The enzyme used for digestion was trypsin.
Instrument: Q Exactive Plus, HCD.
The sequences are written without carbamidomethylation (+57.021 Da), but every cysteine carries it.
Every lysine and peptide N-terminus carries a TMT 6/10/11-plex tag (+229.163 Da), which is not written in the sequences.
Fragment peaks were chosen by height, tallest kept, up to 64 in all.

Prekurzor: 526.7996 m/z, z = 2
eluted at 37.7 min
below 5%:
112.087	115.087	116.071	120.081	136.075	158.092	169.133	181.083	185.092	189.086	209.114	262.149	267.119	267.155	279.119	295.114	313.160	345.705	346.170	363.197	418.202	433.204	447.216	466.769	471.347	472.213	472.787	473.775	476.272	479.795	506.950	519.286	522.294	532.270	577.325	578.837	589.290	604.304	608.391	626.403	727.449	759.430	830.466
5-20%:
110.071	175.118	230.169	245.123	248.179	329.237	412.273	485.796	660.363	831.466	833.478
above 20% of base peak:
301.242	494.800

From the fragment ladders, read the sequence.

Neutral mass 1051.585 Da (precursor m/z 526.7996, 2+).

From a start of water plus a proton (19.018), the y ions read from the C-terminal end:
y1 175.118: +156.100 = R
y2 262.149: +87.031 = S
y3 363.197: +101.048 = T
y5 577.325: +214.128 = possibly L/I + T
MH+ exceeds the last y ion by 475.27, corresponding to possibly M(+15.99) + V, after taking off the terminal +229.16

b-ion ladder, read starting at the N-terminus, from a single proton (1.007):
b1 329.237: +328.230 = V with the terminal +229.16
b2 476.272: +147.035 = M(+15.99)

Sequence with mass gaps: VM[+15.9949]<214.128>TSR.

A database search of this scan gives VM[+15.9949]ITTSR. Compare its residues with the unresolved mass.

- IT: calculated 214.132, observed 214.128
The whole peptide comes to 1051.590 Da, against 1051.585 measured.

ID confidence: confident
Matched peaks:
112.09: R-NH3 immonium
158.09: y1-NH3
175.12: y1
230.17: tag ion
245.12: y2-NH3
262.15: y2
301.24: a1
329.24: b1
346.17: y3-NH3
363.20: y3
412.27: b2-CH4SO
447.22: y4-NH3
476.27: b2
494.80: precursor-CH4SO 2+
577.33: y5
626.40: b4-CH4SO
660.36: y6-CH4SO
727.45: b5-CH4SO